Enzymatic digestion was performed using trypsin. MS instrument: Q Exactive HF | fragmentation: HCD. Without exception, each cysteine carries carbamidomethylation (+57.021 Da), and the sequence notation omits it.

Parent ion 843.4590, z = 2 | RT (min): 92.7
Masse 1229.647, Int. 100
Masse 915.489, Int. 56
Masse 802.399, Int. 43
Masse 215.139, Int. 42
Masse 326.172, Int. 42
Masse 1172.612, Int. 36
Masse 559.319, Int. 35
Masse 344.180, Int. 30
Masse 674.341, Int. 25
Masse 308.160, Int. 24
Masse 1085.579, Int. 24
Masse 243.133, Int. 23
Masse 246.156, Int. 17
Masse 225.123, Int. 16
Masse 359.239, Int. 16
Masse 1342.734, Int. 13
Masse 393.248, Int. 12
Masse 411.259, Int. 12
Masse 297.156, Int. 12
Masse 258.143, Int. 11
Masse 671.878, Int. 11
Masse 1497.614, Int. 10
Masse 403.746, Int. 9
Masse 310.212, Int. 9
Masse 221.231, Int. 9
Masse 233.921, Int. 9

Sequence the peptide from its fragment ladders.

The precursor's neutral mass is 1684.903 Da, given m/z 843.4590 and charge 2+.

y series | from C-terminus | start H2O + H+ (19.018):
y2 246.156: +227.138 = perhaps A + R, or L/I + N, or Q + V (order unknown)
y3 359.239: +113.083 = L/I
y5 559.319: +200.080 = perhaps A + E (order unknown)
y6 674.341: +115.022 = D
y7 802.399: +128.058 = Q
y8 915.489: +113.090 = L/I
y 1085.579: +170.090 = perhaps A + V, or G + L/I (order unknown)
y 1172.612: +87.033 = S
y 1229.647: +57.035 = G
y 1342.734: +113.087 = L/I
Beyond the last y ion, up to the whole peptide (MH+): 343.18 = an unread stretch

The b-ion series, read from the N-terminus, with a start of 1.007 (one proton):
b2 243.133: +242.126 = perhaps E + L/I, or K + N (order unknown)
b3 344.180: +101.047 = T

Reading, N- to C-terminus: [242.126]TLGS[170.090]LQD[200.080]L[227.138] (unresolved stretches are given as masses). L is written for L/I.

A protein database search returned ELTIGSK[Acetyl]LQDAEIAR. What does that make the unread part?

242.126 Da is EL, whose residues add up to 242.127.
170.090 Da is K[Acetyl], whose residues add up to 170.106.
200.080 Da is AE, whose residues add up to 200.080.
227.138 Da is AR, whose residues add up to 227.138.
Total: 1684.900 Da calculated, 1684.903 Da from the precursor.

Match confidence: 0.99
What each peak is: y(11) = 1229.647 | y(8) = 915.489 | y(7) = 802.399 | a(2) = 215.139 | b(3)-18 = 326.172 | y(10) = 1172.612 | y(5) = 559.319 | b(3) = 344.180 | y(6) = 674.341 | y(9) = 1085.579 | b(2) = 243.133 | y(2) = 246.156 | b(2)-18 = 225.123 | y(3) = 359.239 | y(12) = 1342.734 | internal-SK[Acetyl] = 258.143 | y(12)^2 = 671.878